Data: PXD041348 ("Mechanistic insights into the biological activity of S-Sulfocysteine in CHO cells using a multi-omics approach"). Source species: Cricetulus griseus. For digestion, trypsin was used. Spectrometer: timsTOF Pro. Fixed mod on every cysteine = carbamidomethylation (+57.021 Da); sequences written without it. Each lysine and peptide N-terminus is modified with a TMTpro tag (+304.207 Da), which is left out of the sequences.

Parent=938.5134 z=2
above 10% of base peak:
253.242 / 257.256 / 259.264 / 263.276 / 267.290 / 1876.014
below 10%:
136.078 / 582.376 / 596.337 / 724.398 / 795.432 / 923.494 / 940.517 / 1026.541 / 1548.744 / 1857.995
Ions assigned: b2+ +YQ = 596.337; b3+ +Q = 724.398; b4+ +A = 795.432; b5+ +Q = 923.494; precursor+ = 1876.014; imm. Y = 136.078
Peptide candidates: {"YQQAQEEIMK": "90%"}
Molecular formula: C70[13C]14H136N16[15N]4O25S; Calculated monoisotopic mass: 1875.0057 Da; Precursor error: +3.5 ppm; Matched intensity: 51%; Bonds covered: 4 of 9; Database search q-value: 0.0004; Order not fixed by the main ion series: Y1-Q2, E6-K10